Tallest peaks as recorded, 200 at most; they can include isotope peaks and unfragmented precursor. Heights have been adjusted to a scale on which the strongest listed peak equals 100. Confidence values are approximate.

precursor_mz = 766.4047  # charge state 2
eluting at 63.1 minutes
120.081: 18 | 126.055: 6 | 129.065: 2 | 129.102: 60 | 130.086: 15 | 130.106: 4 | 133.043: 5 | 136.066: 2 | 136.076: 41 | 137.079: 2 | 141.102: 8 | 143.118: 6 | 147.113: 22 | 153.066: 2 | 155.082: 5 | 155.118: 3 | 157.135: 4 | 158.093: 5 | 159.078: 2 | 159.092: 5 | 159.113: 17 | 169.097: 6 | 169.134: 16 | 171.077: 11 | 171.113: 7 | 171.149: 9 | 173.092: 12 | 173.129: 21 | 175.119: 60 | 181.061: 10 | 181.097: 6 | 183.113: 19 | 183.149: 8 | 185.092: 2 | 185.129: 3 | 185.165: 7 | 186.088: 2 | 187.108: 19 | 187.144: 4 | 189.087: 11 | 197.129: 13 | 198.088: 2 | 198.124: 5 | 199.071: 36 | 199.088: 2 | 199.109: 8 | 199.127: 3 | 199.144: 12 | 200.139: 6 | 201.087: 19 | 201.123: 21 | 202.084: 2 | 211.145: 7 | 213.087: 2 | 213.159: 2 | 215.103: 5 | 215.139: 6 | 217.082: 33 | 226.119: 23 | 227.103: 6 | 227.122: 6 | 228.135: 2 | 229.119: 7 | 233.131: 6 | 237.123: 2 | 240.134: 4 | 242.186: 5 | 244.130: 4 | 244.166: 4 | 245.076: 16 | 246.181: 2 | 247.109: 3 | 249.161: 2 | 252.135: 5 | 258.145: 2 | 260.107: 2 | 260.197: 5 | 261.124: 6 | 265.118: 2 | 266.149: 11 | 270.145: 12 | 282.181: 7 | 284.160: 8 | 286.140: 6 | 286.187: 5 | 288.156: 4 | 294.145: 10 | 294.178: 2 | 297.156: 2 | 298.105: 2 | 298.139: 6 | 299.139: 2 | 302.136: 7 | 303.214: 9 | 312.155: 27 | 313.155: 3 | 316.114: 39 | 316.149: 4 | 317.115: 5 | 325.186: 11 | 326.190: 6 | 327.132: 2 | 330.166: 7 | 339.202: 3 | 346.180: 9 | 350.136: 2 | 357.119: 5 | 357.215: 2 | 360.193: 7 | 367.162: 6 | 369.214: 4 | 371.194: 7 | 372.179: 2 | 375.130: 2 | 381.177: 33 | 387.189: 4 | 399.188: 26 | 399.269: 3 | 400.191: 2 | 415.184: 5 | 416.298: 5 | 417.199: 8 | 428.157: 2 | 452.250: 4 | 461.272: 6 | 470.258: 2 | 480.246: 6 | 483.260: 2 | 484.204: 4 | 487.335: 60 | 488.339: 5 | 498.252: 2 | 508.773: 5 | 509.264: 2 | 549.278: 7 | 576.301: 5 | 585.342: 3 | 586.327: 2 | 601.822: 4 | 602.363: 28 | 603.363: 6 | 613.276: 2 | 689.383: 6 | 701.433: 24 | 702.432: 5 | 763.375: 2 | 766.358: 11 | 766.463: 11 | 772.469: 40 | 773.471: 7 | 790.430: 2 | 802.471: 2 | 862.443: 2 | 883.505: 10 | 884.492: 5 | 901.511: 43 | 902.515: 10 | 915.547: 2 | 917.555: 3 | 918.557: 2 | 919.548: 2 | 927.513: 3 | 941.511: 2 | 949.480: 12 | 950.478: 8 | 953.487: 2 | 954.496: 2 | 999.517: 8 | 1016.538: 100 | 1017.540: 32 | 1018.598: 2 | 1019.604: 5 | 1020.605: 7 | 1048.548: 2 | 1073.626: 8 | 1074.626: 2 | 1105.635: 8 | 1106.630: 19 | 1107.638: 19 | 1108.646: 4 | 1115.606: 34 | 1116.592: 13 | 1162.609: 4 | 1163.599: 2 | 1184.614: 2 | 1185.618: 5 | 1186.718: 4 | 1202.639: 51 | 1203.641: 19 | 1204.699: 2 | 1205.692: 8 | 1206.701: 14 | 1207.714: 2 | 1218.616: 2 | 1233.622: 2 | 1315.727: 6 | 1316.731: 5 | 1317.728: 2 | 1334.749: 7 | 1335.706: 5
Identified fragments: 143.118 is int(AV-CO), 157.135 is int(AL-CO), 158.093 is y1-NH3, 159.113 is int(SV-CO), 169.097 is int(SV-H2O), 171.113 is int(AV), 173.129 is int(SL-CO), 175.119 is y1, 183.113 is int(SL-H2O), 185.129 is int(AL), 187.108 is int(SV), 189.087 is a2, 199.071 is b2-H2O, 201.123 is int(SL), 215.103 is int(VD), 217.082 is b2, 242.186 is int(LK), 245.076 is int(DE), 270.145 is int(SLS-H2O), 286.140 is int(AVD), 286.187 is y2-NH3, 288.156 is int(SLS), 302.136 is int(SVD), 303.214 is y2, 312.155 is b3-H2O, 330.166 is b3, 399.188 is b4-H2O, 399.269 is y3-NH3, 400.191 is b4-H2O iso1, 416.298 is y3, 417.199 is b4, 487.335 is y4, 488.339 is y4 iso1, 498.252 is b5-H2O, 508.773 is y9++, 585.342 is y5-NH3, 601.822 is y11++, 602.363 is y5, 603.363 is y5 iso1, 701.433 is y6, 702.432 is y6 iso1, 772.469 is y7, 773.471 is y7 iso1, 883.505 is y8-H2O, 884.492 is y8-NH3, 901.511 is y8, 902.515 is y8 iso1, 999.517 is y9-NH3, 1016.538 is y9, 1017.540 is y9 iso1, 1115.606 is y10, 1185.618 is y11-NH3, 1202.639 is y11, 1203.641 is y11 iso1, 1315.727 is y12, 1316.731 is y12 iso1, 1317.728 is y12 iso2
Putative IDs:
- ESLSVDEAVDALKR - 99%
Mods: none
Formula: C64H110N18O25
Mass error: +3.8 ppm
Bonds covered: 12 of 13
From protein: Galactokinase, putative (TDE_2298, Q73KC0)
Protein positions: 270-283
Neutral mass: 1530.795 Da
Residues the ladder does not order: E1-S2
Probable co-eluting peptide: AEDVYYTLDSNLK (2+, m/z 765.87): 147.113 is y1, 201.087 is b2, 260.197 is y2, 316.114 is b3, 415.184 is b4, 461.272 is y4, 576.301 is y5, 689.383 is y6, 790.430 is y7

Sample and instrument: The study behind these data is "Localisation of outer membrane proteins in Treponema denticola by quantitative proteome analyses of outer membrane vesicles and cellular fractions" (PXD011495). Species sampled: Treponema denticola ATCC 35405. Experimental condition: strain: ATCC 35405. The enzyme used for digestion was trypsin. Acquisition was done on Q Exactive.